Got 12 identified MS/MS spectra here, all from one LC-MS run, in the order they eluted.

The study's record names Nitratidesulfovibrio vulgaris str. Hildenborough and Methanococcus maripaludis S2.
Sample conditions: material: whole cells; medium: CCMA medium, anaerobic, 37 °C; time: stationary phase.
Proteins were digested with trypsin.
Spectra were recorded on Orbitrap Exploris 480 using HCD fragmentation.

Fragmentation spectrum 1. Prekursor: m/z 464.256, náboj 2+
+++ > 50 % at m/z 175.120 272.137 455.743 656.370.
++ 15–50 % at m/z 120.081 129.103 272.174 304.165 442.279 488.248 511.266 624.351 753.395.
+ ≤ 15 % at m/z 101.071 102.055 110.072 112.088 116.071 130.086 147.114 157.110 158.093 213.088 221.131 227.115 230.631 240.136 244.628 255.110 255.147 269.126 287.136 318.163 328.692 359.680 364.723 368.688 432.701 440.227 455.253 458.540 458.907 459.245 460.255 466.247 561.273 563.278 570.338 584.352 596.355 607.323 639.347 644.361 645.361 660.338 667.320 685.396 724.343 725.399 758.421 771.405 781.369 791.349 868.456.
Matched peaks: 656.37 [y6] | 175.12 [y1] | 272.14 [b2] | 455.74 [p-NH3 2+] | 753.40 [b7] | 624.35 [b6] | 304.17 [y2] | 511.27 [b5] | 771.41 [y7] | 255.11 [b2-NH3] | 725.40 [a7] | 158.09 [y1-NH3] | 368.69 [b7-NH3 2+] | 112.09 [R-NH3 immonium] | 157.11 [y1-H2O] | 596.36 [a6] | 240.14 [PAA internal] | 287.14 [y2-NH3] | 102.06 [E immonium] | 213.09 [DP internal] | 440.23 [b4] | 639.35 [y6-NH3] | 607.32 [b6-NH3] | 328.69 [y6 2+] | 455.25 [p-H2O 2+]
Best match: RDPAALER, very strong, 99%
Bonds covered: 6 of 7
Further peaks fit a co-eluting peptide: HRGHFTSQGIPR (3+, m/z 464.92): 272.17 [y2] | 442.28 [y4] | 488.25 [b4] | 570.34 [y5] | 758.42 [y7]

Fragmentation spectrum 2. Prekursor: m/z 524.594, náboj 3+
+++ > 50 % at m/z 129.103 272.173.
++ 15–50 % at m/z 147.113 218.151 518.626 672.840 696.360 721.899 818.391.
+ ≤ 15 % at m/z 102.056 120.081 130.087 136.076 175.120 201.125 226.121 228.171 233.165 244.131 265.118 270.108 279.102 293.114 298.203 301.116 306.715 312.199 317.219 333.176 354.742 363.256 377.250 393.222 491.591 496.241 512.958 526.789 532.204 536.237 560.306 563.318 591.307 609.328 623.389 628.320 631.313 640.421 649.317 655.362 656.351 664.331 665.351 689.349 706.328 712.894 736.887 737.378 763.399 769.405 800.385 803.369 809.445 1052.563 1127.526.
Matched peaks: 272.17 [y2] | 803.37 [y7] | 120.08 [F immonium] | 769.41 [b6] | 655.36 [b5] | 102.06 [E immonium] | 175.12 [y1] | 706.33 [y6]
Best match: KHFIENPGDFDPR, strong, 90%
Bonds covered: 5 of 12
Further peaks fit a co-eluting peptide: VKYEDKISLYDAK (3+, m/z 524.62): 147.11 [y1] | 218.15 [y2] | 228.17 [b2] | 333.18 [y3] | 496.24 [y4] | 609.33 [y5] | 696.36 [y6] | 763.40 [b6] | 809.45 [y7] | 1052.56 [y9]

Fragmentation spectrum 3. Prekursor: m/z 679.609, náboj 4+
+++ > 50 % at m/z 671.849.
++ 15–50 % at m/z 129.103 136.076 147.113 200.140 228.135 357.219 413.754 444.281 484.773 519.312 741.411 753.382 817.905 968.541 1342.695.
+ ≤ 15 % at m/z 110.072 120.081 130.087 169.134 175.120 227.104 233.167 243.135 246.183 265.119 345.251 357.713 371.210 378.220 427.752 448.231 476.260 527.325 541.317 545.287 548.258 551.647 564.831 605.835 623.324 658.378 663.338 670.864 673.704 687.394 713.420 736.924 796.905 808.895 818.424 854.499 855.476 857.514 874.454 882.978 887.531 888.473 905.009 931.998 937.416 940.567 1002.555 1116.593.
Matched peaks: 671.85 [y12 2+] | 753.38 [y13 2+] | 129.10 [y1-H2O] | 1342.70 [y12] | 147.11 [y1] | 228.14 [LN internal] | 136.08 [Y immonium] | 741.41 [b6] | 200.14 [AK internal] | 484.77 [b8 2+] | 817.91 [y14 2+] | 968.54 [b8] | 476.26 [b8-NH3 2+] | 854.50 [b7] | 427.75 [b7 2+] | 371.21 [b6 2+] | 605.84 [b10 2+] | 541.32 [b9 2+] | 545.29 [b4] | 808.90 [y14-H2O 2+] | 130.09 [y1-NH3] | 246.18 [y2] | 243.14 [IE internal] | 1116.59 [y10] | 663.34 [y12-NH3 2+] | 227.10 [PE internal] | 874.45 [y15 2+] | 448.23 [y12 3+] | 345.25 [y3] | 623.32 [y11 2+] | 713.42 [a6] | 1002.56 [y9] | 887.53 [y8]
Best match: RKEMPVLNIEYPENDEDAKVVVK, very strong, 99%
Bonds covered: 14 of 22

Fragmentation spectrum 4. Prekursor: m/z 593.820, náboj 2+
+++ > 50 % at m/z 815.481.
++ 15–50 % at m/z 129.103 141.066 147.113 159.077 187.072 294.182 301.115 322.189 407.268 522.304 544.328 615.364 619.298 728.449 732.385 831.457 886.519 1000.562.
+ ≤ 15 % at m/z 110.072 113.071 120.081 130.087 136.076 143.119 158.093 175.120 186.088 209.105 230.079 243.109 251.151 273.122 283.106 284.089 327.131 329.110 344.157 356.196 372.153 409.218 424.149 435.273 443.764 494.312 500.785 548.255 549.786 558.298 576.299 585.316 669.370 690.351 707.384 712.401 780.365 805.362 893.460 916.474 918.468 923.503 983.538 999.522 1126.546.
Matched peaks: 815.48 [y7] | 301.12 [b3] | 615.36 [y5] | 728.45 [y6] | 886.52 [y8] | 544.33 [y4] | 147.11 [y1] | 294.18 [y2] | 187.07 [b2] | 129.10 [y1-H2O] | 1000.56 [y9] | 322.19 [LAH internal] | 407.27 [y3] | 159.08 [a2] | 372.15 [b4] | 158.09 [NA-CO internal] | 500.79 [y9 2+] | 230.08 [DN internal] | 110.07 [H immonium] | 186.09 [NA internal] | 130.09 [y1-NH3] | 409.22 [SLAH internal] | 344.16 [a4] | 120.08 [F immonium] | 251.15 [HL internal] | 549.79 [y10-NH3 2+] | 780.37 [b8] | 558.30 [y10 2+] | 983.54 [y9-NH3] | 283.11 [b3-H2O] | 443.76 [y8 2+] | 893.46 [b9] | 273.12 [a3] | 209.11 [AH internal] | 435.27 [LAHL internal] | 284.09 [b3-NH3]
Best match: ADNASLAHLFK, very strong, 99%
Bonds covered: 10 of 10

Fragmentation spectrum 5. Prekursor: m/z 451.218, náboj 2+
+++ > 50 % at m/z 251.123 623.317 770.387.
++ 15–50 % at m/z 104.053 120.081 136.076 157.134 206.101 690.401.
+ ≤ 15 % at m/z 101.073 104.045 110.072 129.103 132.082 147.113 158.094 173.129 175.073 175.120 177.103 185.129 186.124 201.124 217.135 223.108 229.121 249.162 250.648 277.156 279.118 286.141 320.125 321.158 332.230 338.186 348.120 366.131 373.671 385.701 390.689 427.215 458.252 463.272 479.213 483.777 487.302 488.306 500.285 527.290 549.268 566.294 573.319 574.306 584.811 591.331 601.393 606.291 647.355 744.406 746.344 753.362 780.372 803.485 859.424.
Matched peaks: 623.32 [y5] | 770.39 [y6] | 251.12 [a2] | 104.05 [M immonium] | 120.08 [F immonium] | 136.08 [Y immonium] | 175.12 [y1] | 566.29 [y4] | 321.16 [y2-NH3] | 279.12 [b2] | 320.13 [FGD internal] | 338.19 [y2] | 201.12 [DI-CO internal] | 249.16 [IY-CO internal] | 286.14 [GDI internal] | 753.36 [y6-NH3] | 277.16 [IY internal] | 158.09 [y1-NH3] | 606.29 [y5-NH3] | 229.12 [DI internal] | 549.27 [y4-NH3] | 385.70 [y6 2+]
Best match: MFGDIYR, very strong, 99%
Bonds covered: 5 of 6
Further peaks fit a co-eluting peptide: ALDSYLVQMGKK (3+, m/z 451.58): 147.11 [y1] | 185.13 [b2] | 332.23 [y3] | 463.27 [y4] | 591.33 [y5] | 690.40 [y6] | 803.49 [y7]

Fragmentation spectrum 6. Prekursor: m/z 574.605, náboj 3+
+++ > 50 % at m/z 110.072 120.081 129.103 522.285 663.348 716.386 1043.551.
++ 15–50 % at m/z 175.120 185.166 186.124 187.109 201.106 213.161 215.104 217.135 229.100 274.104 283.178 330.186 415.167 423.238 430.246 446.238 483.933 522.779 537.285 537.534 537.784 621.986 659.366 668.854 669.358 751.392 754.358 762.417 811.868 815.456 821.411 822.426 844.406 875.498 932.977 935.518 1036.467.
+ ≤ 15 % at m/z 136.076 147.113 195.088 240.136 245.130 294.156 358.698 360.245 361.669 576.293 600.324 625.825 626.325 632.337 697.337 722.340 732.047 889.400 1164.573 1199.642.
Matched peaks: 129.10 [y1-H2O] | 120.08 [F immonium] | 811.87 [y13 2+] | 1036.47 [y8] | 754.36 [y12 2+] | 187.11 [a2] | 215.10 [b2] | 136.08 [Y immonium] | 889.40 [y7] | 1164.57 [y9] | 147.11 [y1]
Best match: VDDVEKFDEFSTYK, strong, 90%
Bonds covered: 6 of 13
Further peaks fit a co-eluting peptide: FPGKPMADIHGVPMVGHVTFR (4+, m/z 574.05): 175.12 [y1] | 245.13 [b2] | 423.24 [y3] | 430.25 [b4] | 659.37 [y5] | 716.39 [y6] | 815.46 [y7] | 844.41 [b8] | 1043.55 [y9] | 1199.64 [y11]

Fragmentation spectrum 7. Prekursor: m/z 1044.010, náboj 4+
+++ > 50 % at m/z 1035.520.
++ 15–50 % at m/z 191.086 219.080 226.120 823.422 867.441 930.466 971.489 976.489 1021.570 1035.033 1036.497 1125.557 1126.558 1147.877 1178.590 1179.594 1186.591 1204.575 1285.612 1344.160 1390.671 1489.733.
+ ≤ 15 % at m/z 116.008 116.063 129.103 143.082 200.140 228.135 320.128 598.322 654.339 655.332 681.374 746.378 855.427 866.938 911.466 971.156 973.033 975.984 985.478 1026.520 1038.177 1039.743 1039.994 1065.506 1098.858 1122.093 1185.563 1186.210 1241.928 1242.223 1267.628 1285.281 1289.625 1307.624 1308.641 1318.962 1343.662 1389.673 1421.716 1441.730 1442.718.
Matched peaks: 1021.57 [y19 2+] | 1204.58 [y32 3+] | 1285.61 [y35 3+ isotope] | 1147.88 [y30 3+] | 191.09 [a2] | 219.08 [b2] | 681.37 [y19 3+] | 1039.74 [p-NH3 4+] | 1098.86 [y29 3+] | 911.47 [y8] | 1039.99 [p-NH3 4+ isotope] | 1267.63 [y23 2+] | 973.03 [y18 2+] | 1285.28 [y35 3+] | 1318.96 [b36 3+] | 1185.56 [y31 3+] | 320.13 [b3]
Best match: SMTGGQGLFTMEFDHYEEAPPPVAEKVIAEHAKERAEA, strong, 90%
Bonds covered: 11 of 37

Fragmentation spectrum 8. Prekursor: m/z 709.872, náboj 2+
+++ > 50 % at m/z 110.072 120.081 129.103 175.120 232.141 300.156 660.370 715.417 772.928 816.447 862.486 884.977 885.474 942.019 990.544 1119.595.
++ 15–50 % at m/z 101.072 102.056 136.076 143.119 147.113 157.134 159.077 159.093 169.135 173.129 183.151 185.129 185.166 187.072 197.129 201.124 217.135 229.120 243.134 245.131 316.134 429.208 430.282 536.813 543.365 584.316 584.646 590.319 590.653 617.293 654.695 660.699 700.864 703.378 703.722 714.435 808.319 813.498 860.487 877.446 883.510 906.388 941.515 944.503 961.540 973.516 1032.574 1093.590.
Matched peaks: 120.08 [F immonium] | 862.49 [y8] | 715.42 [y7] | 990.54 [y9] | 1119.60 [y10] | 232.14 [y2] | 175.12 [y1] | 300.16 [b3] | 187.07 [b2] | 429.21 [b4] | 543.37 [y5] | 973.52 [y9-NH3] | 101.07 [Q immonium] | 102.06 [E immonium] | 430.28 [y4] | 159.08 [a2] | 700.86 [p-H2O 2+]
Best match: DALEQFGDIVVGR, very strong, 99%
Bonds covered: 9 of 12

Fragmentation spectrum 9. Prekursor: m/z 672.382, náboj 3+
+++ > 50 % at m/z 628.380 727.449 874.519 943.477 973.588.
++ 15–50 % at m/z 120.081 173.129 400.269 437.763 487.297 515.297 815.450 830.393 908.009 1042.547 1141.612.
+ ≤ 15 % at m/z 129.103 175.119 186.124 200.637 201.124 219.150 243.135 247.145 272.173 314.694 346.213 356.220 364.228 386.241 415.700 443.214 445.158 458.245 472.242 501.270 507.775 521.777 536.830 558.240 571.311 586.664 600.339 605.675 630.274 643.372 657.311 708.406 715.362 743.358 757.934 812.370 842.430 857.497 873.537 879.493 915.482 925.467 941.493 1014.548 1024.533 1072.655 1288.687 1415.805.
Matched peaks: 874.52 [y7] | 943.48 [b9] | 628.38 [y5] | 973.59 [y8] | 727.45 [y6] | 1042.55 [b10] | 400.27 [y3] | 830.39 [b8] | 515.30 [y4] | 173.13 [a2] | 120.08 [F immonium] | 437.76 [y7 2+] | 487.30 [y8 2+] | 1141.61 [b11] | 908.01 [y16 2+] | 815.45 [y14 2+] | 521.78 [b10 2+] | 472.24 [b9 2+] | 186.12 [GK internal] | 219.15 [VF-CO internal] | 1072.66 [y9] | 364.23 [y6 2+] | 605.68 [y16 3+] | 571.31 [b11 2+] | 247.15 [VF internal] | 272.17 [y2] | 201.12 [b2] | 314.69 [y5 2+] | 600.34 [b6] | 415.70 [b8 2+] | 1288.69 [b12] | 536.83 [y9 2+] | 715.36 [b7] | 925.47 [b9-H2O] | 501.27 [b5] | 1024.53 [b10-H2O] | 346.21 [VVF internal] | 757.93 [y13 2+] | 200.64 [y3 2+] | 879.49 [y15 2+] | 175.12 [y1] | 915.48 [a9] | 857.50 [y7-NH3] | 708.41 [y12 2+] | 643.37 [y17 3+] | 443.21 [VDDL internal] | 1014.55 [a10] | 386.24 [b4] | 445.16 [DVDD internal] | 1415.81 [y12] | 586.66 [y15 3+]
Best match: SLGKDVDDLVVFVLDKPR, very strong, 99%
Bonds covered: 17 of 17

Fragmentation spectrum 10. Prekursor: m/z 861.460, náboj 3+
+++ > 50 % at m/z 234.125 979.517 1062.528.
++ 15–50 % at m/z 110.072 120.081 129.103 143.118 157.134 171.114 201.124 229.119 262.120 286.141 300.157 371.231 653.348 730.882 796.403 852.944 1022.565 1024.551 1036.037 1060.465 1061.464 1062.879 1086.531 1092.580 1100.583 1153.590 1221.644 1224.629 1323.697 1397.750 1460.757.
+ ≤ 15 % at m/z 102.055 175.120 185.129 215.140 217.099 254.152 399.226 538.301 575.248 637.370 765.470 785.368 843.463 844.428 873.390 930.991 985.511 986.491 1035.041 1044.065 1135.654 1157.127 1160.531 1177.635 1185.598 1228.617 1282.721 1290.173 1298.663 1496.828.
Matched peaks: 286.14 [b3] | 120.08 [F immonium] | 1022.57 [y10] | 229.12 [b2] | 201.12 [a2] | 1036.04 [y19 2+] | 1092.58 [y20 2+] | 129.10 [y1-H2O] | 371.23 [a4] | 300.16 [EGI internal] | 1397.75 [y13] | 985.51 [y18 2+] | 1135.65 [y11] | 1282.72 [y12] | 399.23 [b4] | 102.06 [E immonium] | 1496.83 [y14] | 1177.64 [y22 2+]
Best match: VEGILTNMDIVDFLGGGSKYNLVK, strong, 90%
Bonds covered: 10 of 23
Further peaks fit a co-eluting peptide: NFGSWLYHEILEPGVLMHVAESGDKVYTVR (4+, m/z 862.44): 175.12 [y1] | 262.12 [b2] | 538.30 [y4] | 637.37 [y5] | 765.47 [y6] | 1024.55 [y9] | 1153.59 [y10] | 1224.63 [y11] | 1323.70 [y12] | 1460.76 [y13]

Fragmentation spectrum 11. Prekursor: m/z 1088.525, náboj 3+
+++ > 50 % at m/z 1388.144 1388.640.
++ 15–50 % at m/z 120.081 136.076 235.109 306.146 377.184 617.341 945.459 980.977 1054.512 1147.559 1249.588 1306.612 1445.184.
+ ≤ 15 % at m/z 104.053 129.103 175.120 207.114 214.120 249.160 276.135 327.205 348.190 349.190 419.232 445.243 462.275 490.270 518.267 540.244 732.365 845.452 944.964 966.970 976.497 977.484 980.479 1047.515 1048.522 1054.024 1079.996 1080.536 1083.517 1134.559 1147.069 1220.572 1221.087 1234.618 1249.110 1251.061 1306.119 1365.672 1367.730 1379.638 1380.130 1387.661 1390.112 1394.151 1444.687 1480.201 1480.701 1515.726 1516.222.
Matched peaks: 377.18 [b4] | 306.15 [b3] | 1306.61 [y11] | 945.46 [y16 2+ isotope] | 136.08 [Y immonium] | 235.11 [b2] | 980.98 [y17 2+ isotope] | 617.34 [y5] | 120.08 [F immonium] | 980.48 [y17 2+] | 944.96 [y16 2+] | 490.27 [b5] | 207.11 [a2] | 462.28 [a5] | 1054.02 [y18 2+] | 349.19 [a4] | 175.12 [y1] | 845.45 [y7] | 1387.66 [y23 2+] | 732.37 [y6] | 214.12 [AAA internal] | 419.23 [AAIY internal] | 1147.07 [y19 2+] | 1249.11 [y21 2+] | 327.21 [AAAI internal] | 976.50 [y8] | 518.27 [y4] | 1048.52 [y9 isotope] | 1047.52 [y9] | 1306.12 [y22 2+] | 1220.57 [y20 2+] | 104.05 [M immonium]
Best match: YAAAIYNGFWFAPEREAMQAMIDVSQQR, very strong, 99%
Bonds covered: 19 of 27

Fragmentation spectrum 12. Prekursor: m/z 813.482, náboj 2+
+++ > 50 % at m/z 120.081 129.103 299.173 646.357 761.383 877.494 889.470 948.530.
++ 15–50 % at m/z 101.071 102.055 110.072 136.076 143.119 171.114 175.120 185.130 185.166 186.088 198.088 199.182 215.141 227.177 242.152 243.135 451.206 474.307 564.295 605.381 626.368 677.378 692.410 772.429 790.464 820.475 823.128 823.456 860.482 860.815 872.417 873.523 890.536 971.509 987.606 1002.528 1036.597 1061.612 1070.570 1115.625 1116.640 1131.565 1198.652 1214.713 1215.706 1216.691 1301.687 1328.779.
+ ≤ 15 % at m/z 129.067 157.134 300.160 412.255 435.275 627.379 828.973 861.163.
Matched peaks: 129.10 [y1-H2O] | 299.17 [b3] | 186.09 [b2] | 102.06 [E immonium] | 1115.63 [y10] | 1214.71 [y11] | 412.26 [b4]
Best match: NALLVEIINGLETVK, strong, 90%
Bonds covered: 4 of 14